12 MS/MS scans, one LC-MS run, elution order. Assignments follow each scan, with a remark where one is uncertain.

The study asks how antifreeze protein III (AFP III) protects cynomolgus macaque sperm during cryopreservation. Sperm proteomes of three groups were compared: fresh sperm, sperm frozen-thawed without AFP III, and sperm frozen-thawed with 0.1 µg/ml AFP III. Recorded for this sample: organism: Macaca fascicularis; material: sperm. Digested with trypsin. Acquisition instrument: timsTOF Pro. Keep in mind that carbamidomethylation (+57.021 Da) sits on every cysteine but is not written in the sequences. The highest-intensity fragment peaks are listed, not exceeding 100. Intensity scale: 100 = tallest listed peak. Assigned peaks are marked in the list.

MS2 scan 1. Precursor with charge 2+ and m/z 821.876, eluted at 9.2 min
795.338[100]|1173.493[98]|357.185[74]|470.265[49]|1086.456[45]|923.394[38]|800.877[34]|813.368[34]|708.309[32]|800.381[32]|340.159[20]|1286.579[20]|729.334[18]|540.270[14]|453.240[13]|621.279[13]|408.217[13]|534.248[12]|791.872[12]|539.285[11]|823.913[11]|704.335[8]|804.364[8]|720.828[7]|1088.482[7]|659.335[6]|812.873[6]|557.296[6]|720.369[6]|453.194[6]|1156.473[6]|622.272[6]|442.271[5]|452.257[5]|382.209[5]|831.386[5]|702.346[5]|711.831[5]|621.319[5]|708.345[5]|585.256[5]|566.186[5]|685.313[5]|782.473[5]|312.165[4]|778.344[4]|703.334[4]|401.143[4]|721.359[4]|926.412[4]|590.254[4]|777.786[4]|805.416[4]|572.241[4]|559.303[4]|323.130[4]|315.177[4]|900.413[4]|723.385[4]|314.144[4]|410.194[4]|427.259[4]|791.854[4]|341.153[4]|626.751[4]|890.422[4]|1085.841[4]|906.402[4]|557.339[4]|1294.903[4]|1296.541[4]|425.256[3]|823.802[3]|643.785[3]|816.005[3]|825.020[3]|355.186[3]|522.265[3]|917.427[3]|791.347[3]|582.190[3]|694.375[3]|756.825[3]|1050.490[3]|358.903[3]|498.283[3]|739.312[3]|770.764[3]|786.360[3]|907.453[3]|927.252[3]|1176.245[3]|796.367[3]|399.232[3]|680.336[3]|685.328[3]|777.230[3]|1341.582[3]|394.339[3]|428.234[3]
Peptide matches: unassigned
Measured neutral mass: 1641.737 Da

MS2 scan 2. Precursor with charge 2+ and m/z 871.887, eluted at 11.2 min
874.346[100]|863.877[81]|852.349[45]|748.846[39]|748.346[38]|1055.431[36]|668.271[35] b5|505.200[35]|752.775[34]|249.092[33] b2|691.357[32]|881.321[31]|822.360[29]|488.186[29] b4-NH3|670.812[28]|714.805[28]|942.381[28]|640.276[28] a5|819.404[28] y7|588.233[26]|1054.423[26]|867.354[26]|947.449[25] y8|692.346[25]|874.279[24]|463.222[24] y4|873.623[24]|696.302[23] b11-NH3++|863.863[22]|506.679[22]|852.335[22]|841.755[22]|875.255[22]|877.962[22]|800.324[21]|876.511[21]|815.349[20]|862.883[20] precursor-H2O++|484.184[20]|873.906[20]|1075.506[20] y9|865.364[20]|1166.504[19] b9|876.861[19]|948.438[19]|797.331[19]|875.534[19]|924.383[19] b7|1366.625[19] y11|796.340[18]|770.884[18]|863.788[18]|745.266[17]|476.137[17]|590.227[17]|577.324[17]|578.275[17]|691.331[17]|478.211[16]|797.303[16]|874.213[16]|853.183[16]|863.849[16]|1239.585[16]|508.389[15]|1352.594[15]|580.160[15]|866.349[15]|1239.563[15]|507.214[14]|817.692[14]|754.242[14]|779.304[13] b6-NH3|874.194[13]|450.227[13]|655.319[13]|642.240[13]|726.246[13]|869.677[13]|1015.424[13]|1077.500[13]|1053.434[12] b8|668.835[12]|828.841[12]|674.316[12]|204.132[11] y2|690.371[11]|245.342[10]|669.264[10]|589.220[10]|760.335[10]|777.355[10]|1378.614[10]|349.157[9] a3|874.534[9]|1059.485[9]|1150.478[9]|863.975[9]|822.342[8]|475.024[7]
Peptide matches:
1. [Glu->pyro-Glu]-EHQQYQQELNQMGK	45%
Measured neutral mass: 1741.759 Da

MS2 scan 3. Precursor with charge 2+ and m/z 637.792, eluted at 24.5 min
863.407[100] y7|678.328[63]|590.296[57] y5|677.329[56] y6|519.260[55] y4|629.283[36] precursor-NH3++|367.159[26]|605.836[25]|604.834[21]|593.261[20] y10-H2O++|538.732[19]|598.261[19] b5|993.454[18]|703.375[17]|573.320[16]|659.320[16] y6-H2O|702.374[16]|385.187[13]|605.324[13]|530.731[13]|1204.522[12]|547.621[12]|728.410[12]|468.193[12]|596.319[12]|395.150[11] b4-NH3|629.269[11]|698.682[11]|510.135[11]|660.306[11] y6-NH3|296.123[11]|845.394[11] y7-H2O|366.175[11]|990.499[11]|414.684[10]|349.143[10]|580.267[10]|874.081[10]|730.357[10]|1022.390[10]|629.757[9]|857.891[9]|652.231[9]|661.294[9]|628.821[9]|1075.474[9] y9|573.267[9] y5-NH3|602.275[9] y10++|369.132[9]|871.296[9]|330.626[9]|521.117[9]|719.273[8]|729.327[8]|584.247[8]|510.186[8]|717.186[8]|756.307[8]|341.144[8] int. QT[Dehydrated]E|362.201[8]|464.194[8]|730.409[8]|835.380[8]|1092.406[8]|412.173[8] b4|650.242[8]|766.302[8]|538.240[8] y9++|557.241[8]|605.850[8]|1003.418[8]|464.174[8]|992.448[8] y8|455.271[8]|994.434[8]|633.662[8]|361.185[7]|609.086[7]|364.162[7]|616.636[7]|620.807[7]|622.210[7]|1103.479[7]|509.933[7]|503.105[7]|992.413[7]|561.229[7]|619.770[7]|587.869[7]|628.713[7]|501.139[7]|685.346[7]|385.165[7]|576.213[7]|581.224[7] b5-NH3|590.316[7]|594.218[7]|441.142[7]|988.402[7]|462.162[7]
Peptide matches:
1. AQT[Dehydrated]EWSAGTWR	85%
Monoisotopic mass: 1273.5840 Da
Intensity explained: 35%
Bond coverage: 7 of 10
Measured neutral mass: 1273.569 Da

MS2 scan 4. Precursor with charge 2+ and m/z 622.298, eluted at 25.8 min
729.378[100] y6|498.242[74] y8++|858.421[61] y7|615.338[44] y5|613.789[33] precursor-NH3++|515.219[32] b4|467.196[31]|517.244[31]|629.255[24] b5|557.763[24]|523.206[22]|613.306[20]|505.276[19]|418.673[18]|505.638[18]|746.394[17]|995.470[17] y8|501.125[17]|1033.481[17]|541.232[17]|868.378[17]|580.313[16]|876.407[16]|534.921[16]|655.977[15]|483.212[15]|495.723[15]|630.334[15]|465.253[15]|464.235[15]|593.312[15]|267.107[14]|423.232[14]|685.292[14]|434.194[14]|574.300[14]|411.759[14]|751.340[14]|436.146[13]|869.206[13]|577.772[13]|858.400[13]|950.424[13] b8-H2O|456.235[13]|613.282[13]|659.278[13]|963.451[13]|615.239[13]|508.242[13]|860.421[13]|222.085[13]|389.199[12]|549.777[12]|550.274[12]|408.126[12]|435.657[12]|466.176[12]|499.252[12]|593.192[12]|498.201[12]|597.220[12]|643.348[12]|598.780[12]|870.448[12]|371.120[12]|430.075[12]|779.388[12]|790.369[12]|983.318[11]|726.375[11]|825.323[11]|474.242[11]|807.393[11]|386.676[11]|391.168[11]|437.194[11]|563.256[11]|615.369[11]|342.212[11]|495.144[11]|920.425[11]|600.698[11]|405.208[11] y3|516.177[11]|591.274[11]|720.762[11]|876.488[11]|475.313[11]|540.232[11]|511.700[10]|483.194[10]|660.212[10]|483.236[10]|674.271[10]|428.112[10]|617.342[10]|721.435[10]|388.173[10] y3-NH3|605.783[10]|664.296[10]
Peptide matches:
1. FTHENPLETR	99%
Monoisotopic mass: 1242.5993 Da
Intensity explained: 26%
Bond coverage: 5 of 9
Measured neutral mass: 1242.581 Da
Cleavage: one end was not made by the enzyme

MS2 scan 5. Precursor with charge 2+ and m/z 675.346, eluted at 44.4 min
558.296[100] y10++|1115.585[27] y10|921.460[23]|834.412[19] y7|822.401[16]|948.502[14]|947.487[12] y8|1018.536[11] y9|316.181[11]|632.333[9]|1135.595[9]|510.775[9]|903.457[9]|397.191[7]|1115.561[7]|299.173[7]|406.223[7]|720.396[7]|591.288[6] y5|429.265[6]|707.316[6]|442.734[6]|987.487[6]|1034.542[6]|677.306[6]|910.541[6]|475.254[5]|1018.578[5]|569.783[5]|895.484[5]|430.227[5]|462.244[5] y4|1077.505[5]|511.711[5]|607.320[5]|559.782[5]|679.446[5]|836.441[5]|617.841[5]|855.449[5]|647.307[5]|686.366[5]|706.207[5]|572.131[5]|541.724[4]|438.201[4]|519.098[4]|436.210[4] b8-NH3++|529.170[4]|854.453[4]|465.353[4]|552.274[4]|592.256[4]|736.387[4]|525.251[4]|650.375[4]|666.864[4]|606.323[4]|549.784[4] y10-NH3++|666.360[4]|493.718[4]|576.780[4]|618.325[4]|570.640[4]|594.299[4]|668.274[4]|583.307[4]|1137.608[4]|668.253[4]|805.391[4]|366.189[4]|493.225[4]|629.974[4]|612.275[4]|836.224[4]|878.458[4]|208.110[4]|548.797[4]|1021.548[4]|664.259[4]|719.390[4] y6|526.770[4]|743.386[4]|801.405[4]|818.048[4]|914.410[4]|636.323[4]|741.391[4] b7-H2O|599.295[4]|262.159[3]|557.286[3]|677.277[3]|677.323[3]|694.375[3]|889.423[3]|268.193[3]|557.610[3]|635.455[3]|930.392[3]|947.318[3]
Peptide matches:
1. SFPAIDKETVDK	99%
Monoisotopic mass: 1348.6874 Da
Intensity explained: 30%
Bond coverage: 7 of 11
Measured neutral mass: 1348.677 Da
Cleavage: one end was not made by the enzyme

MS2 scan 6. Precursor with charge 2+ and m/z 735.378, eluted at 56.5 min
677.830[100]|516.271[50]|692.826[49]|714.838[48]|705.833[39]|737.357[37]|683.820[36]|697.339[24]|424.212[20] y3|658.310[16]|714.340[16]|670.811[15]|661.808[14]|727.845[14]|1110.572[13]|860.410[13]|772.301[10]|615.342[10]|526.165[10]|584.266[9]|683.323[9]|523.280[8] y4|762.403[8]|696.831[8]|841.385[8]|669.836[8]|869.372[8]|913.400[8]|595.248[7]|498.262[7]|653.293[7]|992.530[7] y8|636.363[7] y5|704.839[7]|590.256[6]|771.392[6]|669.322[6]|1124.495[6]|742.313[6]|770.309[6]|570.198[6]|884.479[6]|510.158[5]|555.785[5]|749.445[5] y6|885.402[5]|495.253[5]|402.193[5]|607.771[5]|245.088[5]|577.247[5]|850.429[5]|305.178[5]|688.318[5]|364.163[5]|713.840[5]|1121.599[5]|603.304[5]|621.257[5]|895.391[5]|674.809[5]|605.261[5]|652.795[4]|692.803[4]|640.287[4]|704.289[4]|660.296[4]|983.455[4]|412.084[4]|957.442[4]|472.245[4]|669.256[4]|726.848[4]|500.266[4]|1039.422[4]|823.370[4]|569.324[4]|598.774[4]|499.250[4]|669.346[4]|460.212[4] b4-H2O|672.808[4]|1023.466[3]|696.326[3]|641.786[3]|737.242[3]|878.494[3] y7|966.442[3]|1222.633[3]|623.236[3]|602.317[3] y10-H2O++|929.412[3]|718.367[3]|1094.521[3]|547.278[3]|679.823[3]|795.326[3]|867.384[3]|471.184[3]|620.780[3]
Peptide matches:
1. FTTQNELLVYNK	75%
Measured neutral mass: 1468.741 Da

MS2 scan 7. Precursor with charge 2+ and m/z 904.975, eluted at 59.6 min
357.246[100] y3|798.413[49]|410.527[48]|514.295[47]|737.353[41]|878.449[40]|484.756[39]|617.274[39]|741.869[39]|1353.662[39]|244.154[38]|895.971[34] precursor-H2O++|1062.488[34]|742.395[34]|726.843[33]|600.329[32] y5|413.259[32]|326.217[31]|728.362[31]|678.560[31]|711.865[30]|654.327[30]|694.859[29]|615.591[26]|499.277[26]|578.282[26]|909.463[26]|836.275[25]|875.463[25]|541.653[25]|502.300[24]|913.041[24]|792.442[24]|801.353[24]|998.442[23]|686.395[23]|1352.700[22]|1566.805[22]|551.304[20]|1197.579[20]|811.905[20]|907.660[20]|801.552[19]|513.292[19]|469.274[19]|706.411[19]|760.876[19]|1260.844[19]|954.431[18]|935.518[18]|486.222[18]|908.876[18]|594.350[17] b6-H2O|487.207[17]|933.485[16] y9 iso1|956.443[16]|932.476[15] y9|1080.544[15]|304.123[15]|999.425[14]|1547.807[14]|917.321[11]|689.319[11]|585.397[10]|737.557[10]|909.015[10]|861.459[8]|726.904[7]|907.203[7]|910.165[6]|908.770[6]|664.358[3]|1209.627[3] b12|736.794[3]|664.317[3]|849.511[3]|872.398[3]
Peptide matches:
1. TLLQGVHQGAGFQDIPK	30%
Measured neutral mass: 1807.935 Da

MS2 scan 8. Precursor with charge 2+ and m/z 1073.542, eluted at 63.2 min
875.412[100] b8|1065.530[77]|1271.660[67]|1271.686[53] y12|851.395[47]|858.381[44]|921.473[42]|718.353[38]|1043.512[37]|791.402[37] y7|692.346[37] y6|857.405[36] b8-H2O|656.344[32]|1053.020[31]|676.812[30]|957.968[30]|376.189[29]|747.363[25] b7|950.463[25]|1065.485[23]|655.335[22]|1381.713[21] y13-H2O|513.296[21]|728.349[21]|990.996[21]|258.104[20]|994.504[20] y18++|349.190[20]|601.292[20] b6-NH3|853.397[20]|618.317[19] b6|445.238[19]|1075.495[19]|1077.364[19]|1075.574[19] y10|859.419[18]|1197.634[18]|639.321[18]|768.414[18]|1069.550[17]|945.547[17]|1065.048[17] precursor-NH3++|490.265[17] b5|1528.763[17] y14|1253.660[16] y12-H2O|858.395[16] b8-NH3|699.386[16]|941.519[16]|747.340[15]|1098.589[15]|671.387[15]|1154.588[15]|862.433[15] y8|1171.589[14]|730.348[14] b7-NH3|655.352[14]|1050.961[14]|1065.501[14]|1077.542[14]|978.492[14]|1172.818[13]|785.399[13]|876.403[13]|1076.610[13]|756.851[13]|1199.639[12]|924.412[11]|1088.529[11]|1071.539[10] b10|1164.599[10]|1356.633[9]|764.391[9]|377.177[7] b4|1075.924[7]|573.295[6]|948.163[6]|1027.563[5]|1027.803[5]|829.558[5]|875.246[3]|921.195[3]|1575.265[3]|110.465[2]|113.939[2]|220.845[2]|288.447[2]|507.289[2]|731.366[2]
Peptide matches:
1. SAFALQEQPVVNAVIDDTTK	80%
Measured neutral mass: 2145.069 Da

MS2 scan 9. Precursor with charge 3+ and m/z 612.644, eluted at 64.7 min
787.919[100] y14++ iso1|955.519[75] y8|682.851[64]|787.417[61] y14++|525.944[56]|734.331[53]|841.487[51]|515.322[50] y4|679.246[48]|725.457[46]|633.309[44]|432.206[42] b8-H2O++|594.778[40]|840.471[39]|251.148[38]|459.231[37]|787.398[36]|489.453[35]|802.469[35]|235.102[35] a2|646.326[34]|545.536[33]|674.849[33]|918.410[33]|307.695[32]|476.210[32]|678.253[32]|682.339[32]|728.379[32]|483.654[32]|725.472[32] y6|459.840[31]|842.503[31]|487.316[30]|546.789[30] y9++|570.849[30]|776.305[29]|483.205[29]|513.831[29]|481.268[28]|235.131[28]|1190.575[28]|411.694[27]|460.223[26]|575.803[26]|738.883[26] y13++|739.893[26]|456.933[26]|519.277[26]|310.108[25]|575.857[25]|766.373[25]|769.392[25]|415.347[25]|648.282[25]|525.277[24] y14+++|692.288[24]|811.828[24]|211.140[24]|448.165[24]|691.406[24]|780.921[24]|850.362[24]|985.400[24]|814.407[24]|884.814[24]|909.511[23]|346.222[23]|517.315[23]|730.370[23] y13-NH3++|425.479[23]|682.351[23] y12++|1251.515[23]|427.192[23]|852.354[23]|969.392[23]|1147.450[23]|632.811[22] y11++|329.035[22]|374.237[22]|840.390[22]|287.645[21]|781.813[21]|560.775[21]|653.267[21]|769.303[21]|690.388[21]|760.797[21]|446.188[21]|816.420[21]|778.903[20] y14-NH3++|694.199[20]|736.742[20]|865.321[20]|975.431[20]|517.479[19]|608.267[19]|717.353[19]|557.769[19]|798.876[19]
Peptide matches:
1. DFPLVDGHN[Deamidated]DLPQVLR	60%
Measured neutral mass: 1834.910 Da

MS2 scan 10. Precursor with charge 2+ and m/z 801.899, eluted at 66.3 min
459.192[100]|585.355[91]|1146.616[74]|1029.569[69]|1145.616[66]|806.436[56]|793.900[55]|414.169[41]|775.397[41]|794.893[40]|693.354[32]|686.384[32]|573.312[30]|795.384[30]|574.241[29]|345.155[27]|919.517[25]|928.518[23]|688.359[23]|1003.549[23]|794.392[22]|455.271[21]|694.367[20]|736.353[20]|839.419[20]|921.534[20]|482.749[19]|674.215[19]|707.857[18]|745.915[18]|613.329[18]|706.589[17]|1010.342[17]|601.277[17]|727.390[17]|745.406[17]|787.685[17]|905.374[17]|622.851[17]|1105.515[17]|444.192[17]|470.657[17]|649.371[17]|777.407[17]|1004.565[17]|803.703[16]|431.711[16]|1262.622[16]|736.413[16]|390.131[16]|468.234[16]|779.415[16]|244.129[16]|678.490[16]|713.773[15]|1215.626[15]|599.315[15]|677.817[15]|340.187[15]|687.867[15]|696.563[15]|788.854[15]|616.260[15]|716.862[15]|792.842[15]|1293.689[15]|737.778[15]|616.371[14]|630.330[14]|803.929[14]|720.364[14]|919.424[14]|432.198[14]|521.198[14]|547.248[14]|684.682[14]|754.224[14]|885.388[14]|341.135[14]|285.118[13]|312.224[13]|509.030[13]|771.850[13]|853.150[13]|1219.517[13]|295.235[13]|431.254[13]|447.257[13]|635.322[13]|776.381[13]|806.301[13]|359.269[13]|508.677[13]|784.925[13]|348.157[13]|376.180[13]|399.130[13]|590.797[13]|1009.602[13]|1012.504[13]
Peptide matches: no confident match
Measured neutral mass: 1601.783 Da

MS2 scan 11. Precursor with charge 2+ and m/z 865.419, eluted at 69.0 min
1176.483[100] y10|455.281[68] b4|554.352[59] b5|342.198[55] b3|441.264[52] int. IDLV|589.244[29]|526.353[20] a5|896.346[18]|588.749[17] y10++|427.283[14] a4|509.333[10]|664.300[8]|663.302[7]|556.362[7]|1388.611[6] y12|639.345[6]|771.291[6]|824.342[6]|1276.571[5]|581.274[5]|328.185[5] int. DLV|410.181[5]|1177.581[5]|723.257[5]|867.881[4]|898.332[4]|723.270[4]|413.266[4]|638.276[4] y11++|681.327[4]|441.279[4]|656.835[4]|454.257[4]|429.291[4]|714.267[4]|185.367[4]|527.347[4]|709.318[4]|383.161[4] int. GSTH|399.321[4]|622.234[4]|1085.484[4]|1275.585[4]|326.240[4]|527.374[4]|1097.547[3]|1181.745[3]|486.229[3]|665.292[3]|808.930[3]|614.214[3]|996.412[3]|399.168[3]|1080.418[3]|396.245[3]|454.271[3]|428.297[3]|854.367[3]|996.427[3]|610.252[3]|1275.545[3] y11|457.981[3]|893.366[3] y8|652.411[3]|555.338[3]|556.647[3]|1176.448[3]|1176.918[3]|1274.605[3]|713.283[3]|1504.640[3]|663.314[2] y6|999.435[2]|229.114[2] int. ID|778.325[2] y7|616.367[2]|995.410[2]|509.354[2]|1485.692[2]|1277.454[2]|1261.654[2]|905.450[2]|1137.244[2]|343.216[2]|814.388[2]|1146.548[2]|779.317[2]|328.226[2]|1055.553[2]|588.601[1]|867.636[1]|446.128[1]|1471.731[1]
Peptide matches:
1. IIDLVPWDDGSTHVY	80%
Measured neutral mass: 1728.823 Da

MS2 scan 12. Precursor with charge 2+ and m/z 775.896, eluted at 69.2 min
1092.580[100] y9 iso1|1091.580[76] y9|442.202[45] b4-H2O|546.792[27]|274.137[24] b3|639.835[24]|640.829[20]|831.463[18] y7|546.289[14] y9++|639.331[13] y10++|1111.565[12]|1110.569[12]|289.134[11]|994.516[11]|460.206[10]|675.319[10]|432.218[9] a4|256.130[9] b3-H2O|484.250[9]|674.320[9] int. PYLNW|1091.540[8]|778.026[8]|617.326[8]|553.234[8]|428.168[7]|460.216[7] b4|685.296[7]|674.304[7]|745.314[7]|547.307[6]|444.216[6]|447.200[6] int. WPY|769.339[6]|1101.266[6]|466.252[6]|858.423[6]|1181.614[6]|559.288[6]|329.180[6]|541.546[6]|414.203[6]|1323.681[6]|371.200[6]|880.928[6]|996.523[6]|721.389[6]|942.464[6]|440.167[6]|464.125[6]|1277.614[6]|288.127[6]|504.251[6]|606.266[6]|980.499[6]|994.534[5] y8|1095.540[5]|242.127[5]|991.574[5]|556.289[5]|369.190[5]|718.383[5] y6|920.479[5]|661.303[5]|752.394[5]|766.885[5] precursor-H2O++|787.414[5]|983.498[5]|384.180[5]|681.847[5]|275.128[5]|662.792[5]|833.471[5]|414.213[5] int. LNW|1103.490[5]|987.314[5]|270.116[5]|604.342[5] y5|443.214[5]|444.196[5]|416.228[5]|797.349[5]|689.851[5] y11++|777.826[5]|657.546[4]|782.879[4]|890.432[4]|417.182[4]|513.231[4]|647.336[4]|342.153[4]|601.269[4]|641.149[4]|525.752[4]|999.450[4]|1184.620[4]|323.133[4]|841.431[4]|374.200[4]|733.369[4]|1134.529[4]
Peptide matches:
1. TATWPYLNWIASK	99%
Monoisotopic mass: 1549.7929 Da
Intensity explained: 40%
Bond coverage: 7 of 12
Measured neutral mass: 1549.777 Da
Cleavage: one end was not made by the enzyme